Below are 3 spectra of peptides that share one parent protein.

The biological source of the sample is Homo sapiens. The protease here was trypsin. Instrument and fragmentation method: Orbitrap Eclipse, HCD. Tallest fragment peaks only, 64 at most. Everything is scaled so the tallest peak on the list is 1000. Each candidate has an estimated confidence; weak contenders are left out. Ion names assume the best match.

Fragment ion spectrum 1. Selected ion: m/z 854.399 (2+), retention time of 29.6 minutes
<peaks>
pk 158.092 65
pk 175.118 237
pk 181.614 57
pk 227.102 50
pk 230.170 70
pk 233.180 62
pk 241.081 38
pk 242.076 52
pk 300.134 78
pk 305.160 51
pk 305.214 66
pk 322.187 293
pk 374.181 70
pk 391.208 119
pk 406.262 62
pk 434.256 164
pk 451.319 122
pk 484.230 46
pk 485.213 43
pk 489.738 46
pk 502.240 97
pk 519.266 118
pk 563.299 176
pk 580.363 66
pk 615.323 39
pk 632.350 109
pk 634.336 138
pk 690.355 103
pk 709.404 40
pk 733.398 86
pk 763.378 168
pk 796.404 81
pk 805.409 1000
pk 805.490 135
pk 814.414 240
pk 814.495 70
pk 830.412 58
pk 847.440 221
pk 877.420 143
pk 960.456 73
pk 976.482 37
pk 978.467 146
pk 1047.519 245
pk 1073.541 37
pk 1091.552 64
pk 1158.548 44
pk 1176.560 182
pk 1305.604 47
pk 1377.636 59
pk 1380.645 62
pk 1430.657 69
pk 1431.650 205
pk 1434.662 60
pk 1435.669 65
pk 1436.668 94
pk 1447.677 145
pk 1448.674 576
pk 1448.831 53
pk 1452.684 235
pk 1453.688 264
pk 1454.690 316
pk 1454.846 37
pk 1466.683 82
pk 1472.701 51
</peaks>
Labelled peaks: 175.118 = y(1) | 322.187 = y(2) | 434.256 = b(1) | 563.299 = b(2) | 634.336 = b(3) | 763.378 = b(4) | 877.420 = b(5) | 978.467 = b(6) | 1091.552 = b(7) | 158.092 = y(1)-NH3 | 305.160 = y(2)-NH3 | 391.208 = y(3)-H3PO4 | 519.266 = y(4)-H3PO4 | 632.350 = y(5)-H3PO4 | 733.398 = y(6)-H3PO4 | 847.440 = y(7)-H3PO4 | 976.482 = y(8)-H3PO4 | 1047.519 = y(9)-H3PO4 | 1176.560 = y(10)-H3PO4 | 960.456 = b(6)-H2O | 1073.541 = b(7)-H2O | 406.262 = a(1) | 805.409 = p-H3PO4++ | 305.214 = tag ion
Interpretation: [+304.2071]-EEAENTLQS[+79.9663]FR
Match confidence: 99%

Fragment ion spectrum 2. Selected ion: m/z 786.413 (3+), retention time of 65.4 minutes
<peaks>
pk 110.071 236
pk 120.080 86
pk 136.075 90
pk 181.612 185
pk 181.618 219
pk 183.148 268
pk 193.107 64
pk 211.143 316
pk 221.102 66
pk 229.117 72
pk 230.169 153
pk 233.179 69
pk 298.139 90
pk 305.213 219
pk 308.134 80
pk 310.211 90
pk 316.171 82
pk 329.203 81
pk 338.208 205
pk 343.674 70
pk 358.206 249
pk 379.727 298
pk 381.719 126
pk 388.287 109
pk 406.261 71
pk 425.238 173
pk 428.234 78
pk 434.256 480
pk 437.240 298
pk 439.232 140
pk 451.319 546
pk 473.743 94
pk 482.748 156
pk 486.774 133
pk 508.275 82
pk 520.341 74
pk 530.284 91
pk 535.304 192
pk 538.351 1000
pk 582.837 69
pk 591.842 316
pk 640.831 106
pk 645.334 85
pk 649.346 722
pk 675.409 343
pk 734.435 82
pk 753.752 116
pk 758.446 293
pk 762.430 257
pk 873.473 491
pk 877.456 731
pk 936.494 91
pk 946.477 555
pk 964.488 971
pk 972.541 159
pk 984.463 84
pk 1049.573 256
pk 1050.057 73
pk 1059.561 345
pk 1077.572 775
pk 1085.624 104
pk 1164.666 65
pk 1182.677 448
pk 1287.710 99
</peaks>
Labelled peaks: 451.319 = y(1) | 538.351 = y(2) | 675.409 = y(3) | 338.208 = y(3)++ | 640.831 = y(8)++ | 434.256 = b(1) | 535.304 = b(2) | 649.346 = b(3) | 762.430 = b(4) | 877.456 = b(5) | 964.488 = b(6) | 1077.572 = b(7) | 1287.710 = b(9) | 520.341 = y(2)-H2O | 329.203 = y(3)-H2O++ | 758.446 = y(4)-H3PO4 | 379.727 = y(4)-H3PO4++ | 873.473 = y(5)-H3PO4 | 437.240 = y(5)-H3PO4++ | 972.541 = y(6)-H3PO4 | 486.774 = y(6)-H3PO4++ | 1085.624 = y(7)-H3PO4 | 1182.677 = y(8)-H3PO4 | 591.842 = y(8)-H3PO4++ | 946.477 = b(6)-H2O | 1059.561 = b(7)-H2O | 406.261 = a(1) | 734.435 = a(4) | 936.494 = a(6) | 1049.573 = a(7) | 753.752 = p-H3PO4+++ | 183.148 = int. LP-CO | 211.143 = int. LP | 229.117 = int. LD | 310.211 = int. PLV | 425.238 = int. PLVD | 110.071 = imm(H) | 305.213 = tag ion
Interpretation: [+304.2071]-ETNLDSLPLVDT[+79.9663]HSK[+304.2071]
Match confidence: 99%

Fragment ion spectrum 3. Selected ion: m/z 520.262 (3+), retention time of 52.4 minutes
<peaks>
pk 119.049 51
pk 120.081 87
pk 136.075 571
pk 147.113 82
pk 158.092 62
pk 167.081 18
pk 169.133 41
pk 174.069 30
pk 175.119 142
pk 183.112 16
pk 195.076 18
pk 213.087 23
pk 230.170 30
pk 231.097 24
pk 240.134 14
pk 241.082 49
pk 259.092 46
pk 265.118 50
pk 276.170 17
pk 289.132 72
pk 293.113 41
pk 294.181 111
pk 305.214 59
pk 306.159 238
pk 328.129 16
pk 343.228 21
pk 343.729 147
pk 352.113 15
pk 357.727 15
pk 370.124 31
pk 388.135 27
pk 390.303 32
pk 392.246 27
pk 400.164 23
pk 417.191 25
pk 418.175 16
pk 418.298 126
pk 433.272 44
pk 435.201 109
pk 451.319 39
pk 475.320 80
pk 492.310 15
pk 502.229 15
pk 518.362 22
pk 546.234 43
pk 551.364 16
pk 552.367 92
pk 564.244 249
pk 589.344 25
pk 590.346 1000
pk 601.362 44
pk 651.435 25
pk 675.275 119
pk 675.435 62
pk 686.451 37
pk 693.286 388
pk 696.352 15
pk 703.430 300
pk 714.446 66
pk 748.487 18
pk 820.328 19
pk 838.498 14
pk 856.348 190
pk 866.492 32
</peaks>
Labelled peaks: 175.119 = y(1) | 306.159 = y(2) | 435.201 = y(3) | 564.244 = y(4) | 693.286 = y(5) | 856.348 = y(6) | 418.298 = b(1) | 475.320 = b(2) | 590.346 = b(3) | 703.430 = b(4) | 866.492 = b(5) | 158.092 = y(1)-NH3 | 289.132 = y(2)-NH3 | 417.191 = y(3)-H2O | 418.175 = y(3)-NH3 | 546.234 = y(4)-H2O | 675.275 = y(5)-H2O | 390.303 = a(1) | 675.435 = a(4) | 838.498 = a(5) | 231.097 = int. EE-CO | 241.082 = int. EE-H2O | 259.092 = int. EE | 265.118 = int. YE-CO | 293.113 = int. YE | 370.124 = int. EEE-H2O | 388.135 = int. EEE | 136.075 = imm(Y) | 305.214 = tag ion
Interpretation: [+304.2071]-LGDLYEEEMR
Match confidence: 99%

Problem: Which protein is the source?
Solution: Vimentin (VIM, P08670).

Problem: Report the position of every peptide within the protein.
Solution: LGDLYEEEMR (146-155), EEAENTLQSFR (197-207), ETNLDSLPLVDTHSK (425-439).

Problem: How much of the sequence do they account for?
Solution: Coverage: 36 of 466 residues, 8%.